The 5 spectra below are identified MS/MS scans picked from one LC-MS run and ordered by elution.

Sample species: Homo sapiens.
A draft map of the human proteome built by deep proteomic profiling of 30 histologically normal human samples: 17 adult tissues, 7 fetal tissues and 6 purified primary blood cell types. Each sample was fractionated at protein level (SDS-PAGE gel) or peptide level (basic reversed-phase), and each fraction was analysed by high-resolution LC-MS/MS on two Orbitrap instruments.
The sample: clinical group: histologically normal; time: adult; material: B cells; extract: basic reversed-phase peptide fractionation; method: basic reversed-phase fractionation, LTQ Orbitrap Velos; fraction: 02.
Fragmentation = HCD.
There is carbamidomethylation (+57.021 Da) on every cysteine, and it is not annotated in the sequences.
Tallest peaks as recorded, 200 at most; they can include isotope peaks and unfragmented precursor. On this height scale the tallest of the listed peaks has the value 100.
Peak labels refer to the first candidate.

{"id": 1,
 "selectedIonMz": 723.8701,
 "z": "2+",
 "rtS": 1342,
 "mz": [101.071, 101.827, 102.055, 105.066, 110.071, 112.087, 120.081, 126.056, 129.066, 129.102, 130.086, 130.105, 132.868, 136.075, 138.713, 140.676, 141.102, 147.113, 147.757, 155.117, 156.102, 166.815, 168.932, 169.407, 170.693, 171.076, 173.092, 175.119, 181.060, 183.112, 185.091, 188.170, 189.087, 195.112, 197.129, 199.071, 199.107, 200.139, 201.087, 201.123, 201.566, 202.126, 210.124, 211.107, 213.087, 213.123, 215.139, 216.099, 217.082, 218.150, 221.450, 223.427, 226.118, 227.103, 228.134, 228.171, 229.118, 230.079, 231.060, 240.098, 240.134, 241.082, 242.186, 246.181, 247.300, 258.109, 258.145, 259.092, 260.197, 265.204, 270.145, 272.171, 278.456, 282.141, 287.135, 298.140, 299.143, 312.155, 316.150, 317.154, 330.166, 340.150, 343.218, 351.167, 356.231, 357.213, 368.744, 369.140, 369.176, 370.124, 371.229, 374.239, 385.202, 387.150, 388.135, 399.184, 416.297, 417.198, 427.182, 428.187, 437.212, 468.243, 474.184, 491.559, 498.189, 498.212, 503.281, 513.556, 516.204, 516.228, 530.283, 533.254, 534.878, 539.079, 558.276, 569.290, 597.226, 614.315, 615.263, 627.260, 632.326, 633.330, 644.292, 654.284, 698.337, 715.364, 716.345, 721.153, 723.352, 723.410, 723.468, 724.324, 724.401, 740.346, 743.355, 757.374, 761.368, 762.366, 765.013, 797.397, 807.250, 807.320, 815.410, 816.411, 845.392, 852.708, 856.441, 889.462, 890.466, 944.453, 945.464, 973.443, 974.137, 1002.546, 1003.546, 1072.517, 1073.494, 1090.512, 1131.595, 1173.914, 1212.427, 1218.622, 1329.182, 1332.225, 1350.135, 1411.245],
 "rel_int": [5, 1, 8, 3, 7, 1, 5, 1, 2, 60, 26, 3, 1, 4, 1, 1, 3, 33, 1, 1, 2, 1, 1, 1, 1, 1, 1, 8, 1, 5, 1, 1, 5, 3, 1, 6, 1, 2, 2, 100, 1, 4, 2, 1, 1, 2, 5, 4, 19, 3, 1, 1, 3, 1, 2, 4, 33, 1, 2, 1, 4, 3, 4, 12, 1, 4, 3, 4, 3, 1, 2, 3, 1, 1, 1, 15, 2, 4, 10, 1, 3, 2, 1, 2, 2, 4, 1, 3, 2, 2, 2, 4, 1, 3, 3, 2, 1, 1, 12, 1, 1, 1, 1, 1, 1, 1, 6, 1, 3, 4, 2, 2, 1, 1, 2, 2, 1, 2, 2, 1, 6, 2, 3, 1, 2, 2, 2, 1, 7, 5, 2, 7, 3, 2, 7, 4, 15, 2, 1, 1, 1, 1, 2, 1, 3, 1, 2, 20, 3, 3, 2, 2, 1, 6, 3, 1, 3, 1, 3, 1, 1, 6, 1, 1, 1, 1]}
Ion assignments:
147.113 y1 +K
246.181 y2 +V
374.239 y3 +Q
503.281 y4 +E
632.326 y5 +E
761.368 y6 +E
889.462 y7 +K
1002.546 y8 +I
1131.595 y9 +E
1218.622 y10 +S
229.118 b2 +DL
316.150 b3 +S
558.276 b5 +EI
815.410 b7 +KE
944.453 b8 +E
1073.494 b9 +E
129.102 y1-H2O
130.086 y1-NH3
228.171 y2-H2O
356.231 y3-H2O
357.213 y3-NH3
614.315 y5-H2O
743.355 y6-H2O
211.107 b2-H2O
298.140 b3-H2O
427.182 b4-H2O
797.397 b7-H2O
201.123 a2
530.283 a5
189.087 SE-CO internal
199.071 SE-H2O internal
200.139 QV-CO internal
217.082 SE internal
228.134 QV internal
240.098 EQ-H2O internal
240.134 KE-H2O internal
241.082 EE-H2O internal
242.186 IK internal
258.109 EQ internal
258.145 KE internal
259.092 EE internal
312.155 LSE-H2O internal
330.166 LSE internal
369.140 EEQ-H2O internal
370.124 EEE-H2O internal
371.229 EIK internal
387.150 EEQ internal
388.135 EEE internal
516.228 KEEE internal
101.071 imm(Q)
102.055 imm(E)
130.105 y1-H2O 13C
202.126 a2 13C
299.143 b3-H2O 13C
317.154 b3 13C
428.187 b4-H2O 13C
633.330 y5 13C
762.366 y6 13C
816.411 b7 13C
890.466 y7 13C
945.464 b8 13C
1003.546 y8 13C
Assignment: DLSEIKEEEQVK
Assignment confidence: confident
Error: +0.5 ppm
Organism: Homo sapiens
Order not shown by the fragments: D1-L2

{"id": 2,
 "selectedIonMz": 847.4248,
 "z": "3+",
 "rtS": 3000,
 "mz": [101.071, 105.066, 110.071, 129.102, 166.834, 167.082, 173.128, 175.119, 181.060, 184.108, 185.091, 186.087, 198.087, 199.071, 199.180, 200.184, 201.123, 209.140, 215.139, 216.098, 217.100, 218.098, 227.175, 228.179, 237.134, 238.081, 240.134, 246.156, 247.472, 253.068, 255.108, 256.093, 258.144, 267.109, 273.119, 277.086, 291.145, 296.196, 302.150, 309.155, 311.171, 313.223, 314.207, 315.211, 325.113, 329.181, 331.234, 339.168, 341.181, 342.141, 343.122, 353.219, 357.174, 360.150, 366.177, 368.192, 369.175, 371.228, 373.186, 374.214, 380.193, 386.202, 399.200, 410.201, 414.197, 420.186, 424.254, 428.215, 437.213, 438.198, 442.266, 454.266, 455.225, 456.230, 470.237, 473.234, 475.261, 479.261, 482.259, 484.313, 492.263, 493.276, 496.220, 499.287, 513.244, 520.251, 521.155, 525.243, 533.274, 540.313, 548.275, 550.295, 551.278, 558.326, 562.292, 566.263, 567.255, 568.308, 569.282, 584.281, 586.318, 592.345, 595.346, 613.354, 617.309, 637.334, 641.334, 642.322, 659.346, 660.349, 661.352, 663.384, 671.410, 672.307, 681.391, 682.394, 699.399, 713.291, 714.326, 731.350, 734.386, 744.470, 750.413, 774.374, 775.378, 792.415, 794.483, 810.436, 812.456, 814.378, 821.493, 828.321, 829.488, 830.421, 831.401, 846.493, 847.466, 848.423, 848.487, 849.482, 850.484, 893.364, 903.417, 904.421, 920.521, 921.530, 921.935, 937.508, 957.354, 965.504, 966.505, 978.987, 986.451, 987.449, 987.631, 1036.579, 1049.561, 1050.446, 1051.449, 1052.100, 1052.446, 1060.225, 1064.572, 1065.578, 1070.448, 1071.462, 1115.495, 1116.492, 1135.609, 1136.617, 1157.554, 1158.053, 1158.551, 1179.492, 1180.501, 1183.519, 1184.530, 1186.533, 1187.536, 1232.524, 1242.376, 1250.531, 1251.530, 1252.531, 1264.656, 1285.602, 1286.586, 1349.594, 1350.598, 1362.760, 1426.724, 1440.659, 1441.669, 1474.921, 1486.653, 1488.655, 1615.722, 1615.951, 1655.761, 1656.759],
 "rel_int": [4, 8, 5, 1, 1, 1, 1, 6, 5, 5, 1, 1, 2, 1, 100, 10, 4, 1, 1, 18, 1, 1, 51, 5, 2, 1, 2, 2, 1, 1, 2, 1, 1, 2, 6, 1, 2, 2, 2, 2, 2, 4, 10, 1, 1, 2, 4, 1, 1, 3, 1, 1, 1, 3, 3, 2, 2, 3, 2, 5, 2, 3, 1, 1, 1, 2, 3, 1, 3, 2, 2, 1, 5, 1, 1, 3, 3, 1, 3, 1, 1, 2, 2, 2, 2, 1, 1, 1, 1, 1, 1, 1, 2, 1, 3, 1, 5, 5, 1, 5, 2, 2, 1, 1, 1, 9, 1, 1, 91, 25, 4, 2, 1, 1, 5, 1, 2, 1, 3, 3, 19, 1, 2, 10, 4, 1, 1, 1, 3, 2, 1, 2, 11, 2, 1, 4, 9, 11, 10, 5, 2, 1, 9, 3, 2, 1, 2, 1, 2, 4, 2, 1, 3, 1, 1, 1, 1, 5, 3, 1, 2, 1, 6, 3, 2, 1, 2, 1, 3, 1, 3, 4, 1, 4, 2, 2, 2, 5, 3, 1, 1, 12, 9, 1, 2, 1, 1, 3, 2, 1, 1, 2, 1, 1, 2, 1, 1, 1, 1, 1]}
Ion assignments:
175.119 y1 +R
246.156 y2 +A
374.214 y4 +GA
475.261 y5 +T
562.292 y6 +S
659.346 y7 +P
774.374 y8 +D
903.417 y9 +E
1050.446 y10 +M(ox)
1179.492 y11 +E
1250.531 y12 +A
1349.594 y13 +V
1486.653 y14 +H
1157.554 y22^2+
227.175 b2 +LL
314.207 b3 +S
442.266 b4 +Q
499.287 b5 +G
586.318 b6 +S
699.399 b7 +I
681.391 b13^2+
641.334 y7-H2O
642.322 y7-NH3
986.451 y10-CH4SO
1115.495 y11-CH4SO
1186.533 y12-CH4SO
1232.524 y12-H2O
1285.602 y13-CH4SO
296.196 b3-H2O
424.254 b4-H2O
482.259 b5-NH3
568.308 b6-H2O
794.483 b8-H2O
199.180 a2
558.326 a6
671.410 a7
167.082 PS-H2O internal
173.128 LS-CO internal
185.091 PS internal
186.087 QG internal
198.087 SQ-H2O internal
201.123 LS internal
209.140 HV-CO internal
216.098 SQ internal
237.134 HV internal
240.134 GSI-H2O internal
255.108 SQG-H2O internal
258.144 GSI internal
267.109 EH internal
273.119 SQG internal
277.086 EM(ox) internal
311.171 LSQ-H2O internal
329.181 LSQ internal
360.150 SQGS internal
366.177 EHV internal
371.228 GSIL internal
380.193 LEH internal
386.202 LSQG internal
414.197 PSTGA internal
437.213 EHVA internal
479.261 LEHV internal
493.276 LLEH internal
521.155 EM(ox)ED internal
101.071 imm(Q)
110.071 imm(H)
200.184 a2 13C
217.100 SQ internal 13C
228.179 b2 13C
315.211 b3 13C
660.349 y7 13C
661.352 y7 13C2
775.378 y8 13C
904.421 y9 13C
987.449 y10-CH4SO 13C
1051.449 y10 13C
1052.446 y10 13C2
1116.492 y11-CH4SO 13C
1158.053 y22^2+ 13C
1158.551 y22^2+ 13C2
1180.501 y11 13C
1187.536 y12-CH4SO 13C
1251.530 y12 13C
1252.531 y12 13C2
1350.598 y13 13C
Assignment: LLSQGSILLEHVAEM(ox)EDPSTGAAR
Assignment confidence: confident
Error: -2.5 ppm
Organism: Homo sapiens
Order not shown by the fragments: L8-E10, G21-A22

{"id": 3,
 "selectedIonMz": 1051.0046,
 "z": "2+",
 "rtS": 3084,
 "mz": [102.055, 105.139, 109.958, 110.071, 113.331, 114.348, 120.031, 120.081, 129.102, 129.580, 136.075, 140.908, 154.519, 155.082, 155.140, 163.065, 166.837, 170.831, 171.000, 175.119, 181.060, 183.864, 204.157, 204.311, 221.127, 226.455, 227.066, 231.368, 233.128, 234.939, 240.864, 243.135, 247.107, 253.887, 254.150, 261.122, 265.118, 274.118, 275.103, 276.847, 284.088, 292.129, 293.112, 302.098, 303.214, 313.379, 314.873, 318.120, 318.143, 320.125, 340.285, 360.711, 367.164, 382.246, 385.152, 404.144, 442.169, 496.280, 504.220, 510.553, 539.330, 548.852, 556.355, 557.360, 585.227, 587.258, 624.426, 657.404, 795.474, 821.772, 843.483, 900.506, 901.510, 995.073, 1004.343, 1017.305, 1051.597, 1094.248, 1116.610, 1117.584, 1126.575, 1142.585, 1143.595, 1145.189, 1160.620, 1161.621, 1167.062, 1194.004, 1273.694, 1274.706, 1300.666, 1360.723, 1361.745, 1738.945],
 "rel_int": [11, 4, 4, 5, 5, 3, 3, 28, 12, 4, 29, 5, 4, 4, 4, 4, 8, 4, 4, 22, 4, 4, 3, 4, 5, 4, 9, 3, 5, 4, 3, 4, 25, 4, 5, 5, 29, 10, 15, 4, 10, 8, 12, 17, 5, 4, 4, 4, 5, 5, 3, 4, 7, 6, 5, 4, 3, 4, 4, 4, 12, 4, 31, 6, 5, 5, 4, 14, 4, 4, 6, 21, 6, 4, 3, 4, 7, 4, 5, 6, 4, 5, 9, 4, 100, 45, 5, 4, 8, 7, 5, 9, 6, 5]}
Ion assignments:
175.119 y1 +R
303.214 y2 +K
556.355 y5 +PGV
657.404 y6 +T
843.483 y7 +W
900.506 y8 +G
1160.620 y10 +PY
1273.694 y11 +L
1360.723 y12 +S
293.112 b2 +EY
539.330 y5-NH3
1143.595 y10-NH3
275.103 b2-H2O
404.144 b3-H2O
102.055 a1
265.118 a2
155.082 PG internal
233.128 PY-CO internal
254.150 PGV internal
261.122 PY internal
274.118 GFS-H2O internal
284.088 EDG-H2O internal
292.129 GFS internal
302.098 EDG internal
318.143 PYG internal
320.125 DGF internal
382.246 PGVK internal
504.220 PYGW internal
120.081 imm(F)
136.075 imm(Y)
557.360 y5 13C
901.510 y8 13C
1161.621 y10 13C
1274.706 y11 13C
Assignment: EYEDGFSLPYGWTPGVKR
Assignment confidence: confident
Error: -0.3 ppm
Organism: Homo sapiens
Order not shown by the fragments: E1-Y2, E3-F6, P9-Y10, P14-V16

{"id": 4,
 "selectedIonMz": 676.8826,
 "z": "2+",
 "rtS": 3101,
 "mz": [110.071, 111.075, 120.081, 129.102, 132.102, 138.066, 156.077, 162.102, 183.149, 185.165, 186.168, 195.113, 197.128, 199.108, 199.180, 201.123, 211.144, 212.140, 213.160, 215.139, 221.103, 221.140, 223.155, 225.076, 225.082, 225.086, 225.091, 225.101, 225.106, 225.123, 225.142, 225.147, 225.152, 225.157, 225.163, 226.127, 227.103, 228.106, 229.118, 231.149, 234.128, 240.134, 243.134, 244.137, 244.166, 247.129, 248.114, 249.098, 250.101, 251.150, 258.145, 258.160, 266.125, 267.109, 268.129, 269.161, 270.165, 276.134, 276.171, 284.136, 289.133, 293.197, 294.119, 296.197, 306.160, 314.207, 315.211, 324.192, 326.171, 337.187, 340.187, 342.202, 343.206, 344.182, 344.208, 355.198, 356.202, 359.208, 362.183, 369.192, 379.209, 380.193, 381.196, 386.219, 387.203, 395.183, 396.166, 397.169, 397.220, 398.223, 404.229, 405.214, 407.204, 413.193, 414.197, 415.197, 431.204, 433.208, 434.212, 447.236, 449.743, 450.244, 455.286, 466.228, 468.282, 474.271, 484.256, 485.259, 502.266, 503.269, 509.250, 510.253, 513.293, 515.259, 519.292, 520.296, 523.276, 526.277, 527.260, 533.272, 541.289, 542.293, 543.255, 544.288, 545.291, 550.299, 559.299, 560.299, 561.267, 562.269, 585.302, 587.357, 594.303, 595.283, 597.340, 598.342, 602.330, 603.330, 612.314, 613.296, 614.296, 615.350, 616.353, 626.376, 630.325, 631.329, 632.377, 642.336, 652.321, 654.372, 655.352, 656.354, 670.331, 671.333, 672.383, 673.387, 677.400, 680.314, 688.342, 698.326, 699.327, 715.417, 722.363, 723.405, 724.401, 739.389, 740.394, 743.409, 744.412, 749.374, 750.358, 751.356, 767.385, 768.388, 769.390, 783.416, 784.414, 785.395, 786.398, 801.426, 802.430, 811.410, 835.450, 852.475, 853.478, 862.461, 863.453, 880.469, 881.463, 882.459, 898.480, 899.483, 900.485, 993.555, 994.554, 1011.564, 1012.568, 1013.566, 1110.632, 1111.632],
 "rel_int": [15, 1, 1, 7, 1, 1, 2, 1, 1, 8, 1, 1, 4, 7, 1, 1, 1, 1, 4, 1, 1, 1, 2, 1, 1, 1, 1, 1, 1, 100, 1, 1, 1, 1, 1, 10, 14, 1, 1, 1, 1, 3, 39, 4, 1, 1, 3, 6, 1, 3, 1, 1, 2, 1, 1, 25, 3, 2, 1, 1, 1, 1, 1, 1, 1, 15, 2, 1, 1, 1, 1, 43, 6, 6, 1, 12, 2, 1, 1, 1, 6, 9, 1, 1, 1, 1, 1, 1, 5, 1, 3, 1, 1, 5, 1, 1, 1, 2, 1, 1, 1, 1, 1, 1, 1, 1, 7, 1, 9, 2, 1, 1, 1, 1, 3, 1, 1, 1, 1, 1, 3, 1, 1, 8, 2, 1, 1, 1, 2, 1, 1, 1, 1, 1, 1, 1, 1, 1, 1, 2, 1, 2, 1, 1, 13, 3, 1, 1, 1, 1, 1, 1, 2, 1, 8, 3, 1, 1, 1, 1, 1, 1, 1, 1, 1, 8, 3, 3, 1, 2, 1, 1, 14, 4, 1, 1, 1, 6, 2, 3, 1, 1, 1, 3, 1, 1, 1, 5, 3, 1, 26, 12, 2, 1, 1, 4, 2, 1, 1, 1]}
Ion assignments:
132.102 y1 +I
269.161 y2 +H
397.220 y3 +Q
544.288 y4 +F
672.383 y5 +K
801.426 y6 +E
898.480 y7 +P
449.743 y7^2+
1011.564 y8 +I
1110.632 y9 +V
243.134 b2 +(ac)-SL
342.202 b3 +V
455.286 b4 +I
251.150 y2-H2O
379.209 y3-H2O
380.193 y3-NH3
526.277 y4-H2O
527.260 y4-NH3
655.352 y5-NH3
783.416 y6-H2O
880.469 y7-H2O
993.555 y8-H2O
225.123 b2-H2O
324.192 b3-H2O
602.330 b10-H2O^2+
215.139 a2
314.207 a3
183.149 IP-CO internal
185.165 LV-CO internal
199.108 PE-CO internal
211.144 IP internal
213.160 LV internal
227.103 PE internal
240.134 EK-H2O internal
258.145 EK internal
266.125 QH internal
276.134 FQ internal
276.171 KF internal
337.187 PEK-H2O internal
340.187 IPE internal
355.198 PEK internal
387.203 EKF-H2O internal
404.229 KFQ internal
405.214 EKF internal
413.193 FQH internal
468.282 IPEK internal
502.266 PEKF internal
533.272 EKFQ internal
541.289 KFQH internal
630.325 PEKFQ internal
767.385 PEKFQH internal
110.071 imm(H)
120.081 imm(F)
111.075 imm(H) 13C
186.168 LV-CO internal 13C
228.106 PE internal 13C
244.137 b2 13C
270.165 y2 13C
315.211 a3 13C
343.206 b3 13C
344.208 b3 13C2
356.202 PEK internal 13C
381.196 y3-NH3 13C
398.223 y3 13C
414.197 FQH internal 13C
450.244 y7^2+ 13C
503.269 PEKF internal 13C
542.293 KFQH internal 13C
545.291 y4 13C
631.329 PEKFQ internal 13C
656.354 y5-NH3 13C
673.387 y5 13C
768.388 PEKFQH internal 13C
769.390 PEKFQH internal 13C2
784.414 y6-H2O 13C
802.430 y6 13C
899.483 y7 13C
900.485 y7 13C2
994.554 y8-H2O 13C
1012.568 y8 13C
1013.566 y8 13C2
1111.632 y9 13C
Assignment: (ac)-SLVIPEKFQHI
Assignment confidence: confident
Error: +0.5 ppm
Organism: Homo sapiens
Order not shown by the fragments: S1-L2

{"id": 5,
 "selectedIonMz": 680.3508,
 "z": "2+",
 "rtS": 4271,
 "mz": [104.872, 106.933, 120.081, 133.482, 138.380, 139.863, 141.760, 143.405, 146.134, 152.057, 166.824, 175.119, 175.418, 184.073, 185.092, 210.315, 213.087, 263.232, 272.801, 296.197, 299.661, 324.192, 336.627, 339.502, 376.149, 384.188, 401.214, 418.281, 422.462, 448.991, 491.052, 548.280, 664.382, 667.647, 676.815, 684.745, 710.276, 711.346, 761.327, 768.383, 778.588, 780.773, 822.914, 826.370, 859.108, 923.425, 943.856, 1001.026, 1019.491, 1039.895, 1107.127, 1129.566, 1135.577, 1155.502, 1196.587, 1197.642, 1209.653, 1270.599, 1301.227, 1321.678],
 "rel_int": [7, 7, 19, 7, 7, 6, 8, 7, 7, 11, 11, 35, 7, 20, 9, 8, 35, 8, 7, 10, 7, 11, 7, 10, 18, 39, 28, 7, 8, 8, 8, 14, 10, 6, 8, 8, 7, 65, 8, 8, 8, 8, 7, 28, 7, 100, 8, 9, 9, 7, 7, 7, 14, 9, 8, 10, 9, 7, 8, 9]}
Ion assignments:
175.119 y1 +R
401.214 y3 +PE
548.280 y4 +F
711.346 y5 +Y
826.370 y6 +D
923.425 y7 +P
1135.577 y9 +VL
324.192 b3 +(pyro)-QLV
384.188 y3-NH3
1019.491 y8-NH3
296.197 a3
185.092 PD-CO internal
213.087 PD internal
376.149 PDY internal
120.081 imm(F)
Assignment: (pyro)-QLVLPDYFPER
Assignment confidence: confident
Error: -0.0 ppm
Organism: Homo sapiens
Order not shown by the fragments: Q1-L2, P9-E10